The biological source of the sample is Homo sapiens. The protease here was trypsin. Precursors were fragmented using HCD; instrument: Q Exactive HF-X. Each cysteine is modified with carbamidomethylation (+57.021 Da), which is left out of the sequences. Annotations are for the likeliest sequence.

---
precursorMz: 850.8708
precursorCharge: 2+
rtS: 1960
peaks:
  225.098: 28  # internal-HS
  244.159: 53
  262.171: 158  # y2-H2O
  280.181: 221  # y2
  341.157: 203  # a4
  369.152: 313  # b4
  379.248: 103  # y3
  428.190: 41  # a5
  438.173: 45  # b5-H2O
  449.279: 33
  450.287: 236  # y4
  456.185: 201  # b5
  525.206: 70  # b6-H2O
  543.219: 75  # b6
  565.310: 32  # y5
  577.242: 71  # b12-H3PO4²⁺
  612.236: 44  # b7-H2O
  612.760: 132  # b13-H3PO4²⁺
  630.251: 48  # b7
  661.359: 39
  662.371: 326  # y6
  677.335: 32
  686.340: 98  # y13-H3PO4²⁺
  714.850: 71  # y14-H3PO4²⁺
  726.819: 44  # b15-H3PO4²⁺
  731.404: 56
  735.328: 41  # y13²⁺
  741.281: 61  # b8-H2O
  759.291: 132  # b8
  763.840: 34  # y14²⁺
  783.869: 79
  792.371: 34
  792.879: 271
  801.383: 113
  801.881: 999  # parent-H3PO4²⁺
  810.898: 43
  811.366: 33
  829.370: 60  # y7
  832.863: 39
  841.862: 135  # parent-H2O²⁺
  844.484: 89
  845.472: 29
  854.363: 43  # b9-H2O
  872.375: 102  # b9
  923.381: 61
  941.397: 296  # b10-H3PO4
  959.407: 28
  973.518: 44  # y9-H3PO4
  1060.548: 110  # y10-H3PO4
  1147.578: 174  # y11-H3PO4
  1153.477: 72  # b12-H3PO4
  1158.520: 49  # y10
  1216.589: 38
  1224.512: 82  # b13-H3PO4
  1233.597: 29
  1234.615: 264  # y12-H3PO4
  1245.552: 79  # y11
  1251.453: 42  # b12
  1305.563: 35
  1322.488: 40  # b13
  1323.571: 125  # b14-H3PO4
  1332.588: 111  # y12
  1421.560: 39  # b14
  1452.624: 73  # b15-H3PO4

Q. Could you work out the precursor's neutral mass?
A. Applying (m/z − 1.00728) × 2 yields 1699.727 Da.

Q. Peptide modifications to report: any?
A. Yep: phosphorylation on S10 and a SILAC label on K16.

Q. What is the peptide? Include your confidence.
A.
1) SSGHSSSELS[Phospho]PDAVEK[Label:2H(4)], probability 99%